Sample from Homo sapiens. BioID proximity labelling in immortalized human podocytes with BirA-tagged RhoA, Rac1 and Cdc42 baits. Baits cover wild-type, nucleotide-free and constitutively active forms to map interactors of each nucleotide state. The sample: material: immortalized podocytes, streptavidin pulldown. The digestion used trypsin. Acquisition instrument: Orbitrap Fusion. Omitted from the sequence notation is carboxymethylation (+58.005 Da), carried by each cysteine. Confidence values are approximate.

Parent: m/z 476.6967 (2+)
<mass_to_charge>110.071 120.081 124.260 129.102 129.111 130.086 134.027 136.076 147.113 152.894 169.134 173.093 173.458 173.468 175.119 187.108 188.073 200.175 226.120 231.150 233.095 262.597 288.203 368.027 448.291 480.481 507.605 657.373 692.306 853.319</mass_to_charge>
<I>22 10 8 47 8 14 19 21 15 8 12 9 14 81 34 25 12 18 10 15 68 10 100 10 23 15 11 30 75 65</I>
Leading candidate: VCCQDIR
Probability: 95%
Mods: only the fixed ones
Calculated mass: 951.3790 Da
Error: -0.2 ppm
Explained intensity: 42%
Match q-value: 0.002
Source protein: pre-rRNA 2'-O-ribose RNA methyltransferase FTSJ3 (FTSJ3, Q8IY81)
Position in protein: 292-298
Protein's organism: Homo sapiens
Stretches of unproven order: C3-D5
Annotation: 175.12 = y1, 288.20 = y2, 692.31 = y5, 853.32 = y6, 233.10 = a2